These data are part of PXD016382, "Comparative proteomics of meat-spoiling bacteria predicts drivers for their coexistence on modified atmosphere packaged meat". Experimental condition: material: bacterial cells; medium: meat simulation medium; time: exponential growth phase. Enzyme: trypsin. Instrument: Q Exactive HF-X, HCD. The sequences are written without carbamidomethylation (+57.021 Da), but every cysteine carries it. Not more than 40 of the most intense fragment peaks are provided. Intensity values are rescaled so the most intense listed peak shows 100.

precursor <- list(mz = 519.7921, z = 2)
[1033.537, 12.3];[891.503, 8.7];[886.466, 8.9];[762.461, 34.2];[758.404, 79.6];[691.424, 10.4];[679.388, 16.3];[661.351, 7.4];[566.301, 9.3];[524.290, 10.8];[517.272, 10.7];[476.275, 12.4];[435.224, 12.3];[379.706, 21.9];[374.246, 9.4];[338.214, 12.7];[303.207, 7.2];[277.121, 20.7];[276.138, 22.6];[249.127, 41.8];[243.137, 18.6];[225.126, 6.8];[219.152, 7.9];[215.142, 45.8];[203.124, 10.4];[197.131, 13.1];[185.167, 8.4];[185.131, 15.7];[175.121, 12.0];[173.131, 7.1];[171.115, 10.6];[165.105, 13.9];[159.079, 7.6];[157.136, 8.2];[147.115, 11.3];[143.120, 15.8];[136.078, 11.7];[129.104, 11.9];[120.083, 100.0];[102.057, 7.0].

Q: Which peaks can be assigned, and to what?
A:
  147.115 y1
  303.207 y3
  374.246 y4
  691.424 y7
  762.461 y8
  891.503 y9
  277.121 b2
  129.104 y1-H2O
  249.127 a2
  276.138 internal-AGF
  102.057 imm. E
  120.083 imm. F

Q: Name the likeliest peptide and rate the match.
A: FEAGFIAGVK
Conf.: very high, 99%
Likely also present: EIIAVFQPHTFTR, 3+, precursor 520.29. Ions: y1 175.121, b2 243.137, y4 524.290, y5 661.351, y6 758.404, y7 886.466, y8 1033.537